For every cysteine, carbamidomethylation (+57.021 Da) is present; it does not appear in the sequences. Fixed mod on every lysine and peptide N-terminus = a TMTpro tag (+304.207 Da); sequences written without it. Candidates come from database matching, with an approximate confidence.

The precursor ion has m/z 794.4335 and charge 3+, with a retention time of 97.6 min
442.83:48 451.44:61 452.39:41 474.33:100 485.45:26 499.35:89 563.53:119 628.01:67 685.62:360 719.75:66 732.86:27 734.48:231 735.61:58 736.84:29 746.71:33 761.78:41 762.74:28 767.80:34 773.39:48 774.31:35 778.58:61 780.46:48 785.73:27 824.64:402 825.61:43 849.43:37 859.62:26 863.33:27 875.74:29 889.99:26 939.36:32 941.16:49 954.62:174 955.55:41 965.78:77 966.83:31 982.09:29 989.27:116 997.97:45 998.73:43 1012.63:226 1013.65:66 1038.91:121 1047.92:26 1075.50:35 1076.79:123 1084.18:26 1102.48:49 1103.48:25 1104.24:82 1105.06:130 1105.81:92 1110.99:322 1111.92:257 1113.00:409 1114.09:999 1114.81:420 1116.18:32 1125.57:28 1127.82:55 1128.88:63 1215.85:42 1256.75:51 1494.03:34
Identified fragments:
m/z 474.33: y4
m/z 499.35: b3^2
m/z 563.53: b4^2
m/z 628.01: b5^2
m/z 685.62: b6^2
m/z 734.48: y6
m/z 735.61: y6 M+1
m/z 824.64: b8^2
m/z 849.43: y7
m/z 889.99: b9^2
m/z 954.62: b10^2
m/z 965.78: y13^2
m/z 989.27: b11-H2O^2
m/z 1012.63: y8
m/z 1013.65: y8 M+1
m/z 1104.24: b13^2
m/z 1256.75: y10
Candidate peptides:
1. FKLQEDYDMESVLR, 0.99
Chemical formula: C94[13C]14H171N21[15N]4O32S
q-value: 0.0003
Protein: Serpin B9 (SERPINB9, P50453)
Measured neutral mass: 2380.279 Da
Stretches of unproven order: K2-L3, S11-L13

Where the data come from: The sample originates from Homo sapiens. Recorded for this sample: strain: Ramos; material: cells. Enzyme used for proteolysis: trypsin. The spectra were recorded with CID fragmentation. MS2 resolution: low (0.5 m/z tolerance).